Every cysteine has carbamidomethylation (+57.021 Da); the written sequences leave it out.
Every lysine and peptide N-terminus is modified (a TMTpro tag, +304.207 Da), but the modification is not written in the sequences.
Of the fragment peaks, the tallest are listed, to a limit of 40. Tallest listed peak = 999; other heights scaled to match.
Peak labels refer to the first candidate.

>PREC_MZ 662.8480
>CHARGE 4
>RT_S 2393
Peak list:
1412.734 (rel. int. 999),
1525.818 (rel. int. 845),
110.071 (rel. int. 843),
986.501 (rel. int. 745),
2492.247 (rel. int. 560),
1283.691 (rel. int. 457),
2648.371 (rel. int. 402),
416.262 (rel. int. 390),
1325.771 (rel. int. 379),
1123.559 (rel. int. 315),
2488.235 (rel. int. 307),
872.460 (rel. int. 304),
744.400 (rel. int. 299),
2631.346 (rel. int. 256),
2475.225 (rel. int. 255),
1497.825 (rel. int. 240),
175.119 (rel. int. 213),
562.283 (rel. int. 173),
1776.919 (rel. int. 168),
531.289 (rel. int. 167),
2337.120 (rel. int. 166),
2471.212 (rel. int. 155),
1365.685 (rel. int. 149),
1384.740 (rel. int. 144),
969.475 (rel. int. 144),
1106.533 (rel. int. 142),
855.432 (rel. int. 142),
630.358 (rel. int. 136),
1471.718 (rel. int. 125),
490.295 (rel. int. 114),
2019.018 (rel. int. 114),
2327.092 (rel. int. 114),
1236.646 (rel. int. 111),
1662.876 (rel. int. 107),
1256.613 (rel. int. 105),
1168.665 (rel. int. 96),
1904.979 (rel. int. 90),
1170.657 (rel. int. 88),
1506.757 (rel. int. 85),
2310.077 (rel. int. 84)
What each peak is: y1 +R = 175.12, y3 +LQ = 416.26, y4 +D = 531.29, y5 +V = 630.36, y6 +N = 744.40, y7 +Q = 872.46, y8 +N = 986.50, y9 +H = 1123.56, y9++ = 562.28, y10 +L = 1236.65, y11 +E = 1365.69, b2 +AN = 490.30, b5 +MDK = 1168.67, b6 +D = 1283.69, b7 +E = 1412.73, b8 +L = 1525.82, b9 +H = 1662.88, b10 +N = 1776.92, b11 +Q = 1904.98, b12 +N = 2019.02, y7-NH3 = 855.43, y8-NH3 = 969.48, y9-NH3 = 1106.53, a7 = 1384.74, a8 = 1497.83, parent = 2648.37, imm. H = 110.07
Putative IDs: {"ANMDKDELHNQNVDLQR": "99%"}
Modified residues: only the fixed ones
Calculated mass: 2647.3633 Da
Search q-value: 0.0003
Neutral mass: 2647.363 Da
Order not shown by the fragments: A1-N2, M3-K5, L15-Q16

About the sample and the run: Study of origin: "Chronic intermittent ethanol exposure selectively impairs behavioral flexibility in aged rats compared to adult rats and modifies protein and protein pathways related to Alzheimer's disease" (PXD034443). Sample from Rattus norvegicus. Conditions of this sample: material: hippocampus; time: young adult (8 weeks old at start); tmt mix: ethanol gavage and water gavage rats; fraction: 19. Digestion: trypsin. For these measurements the instrument was Q Exactive HF.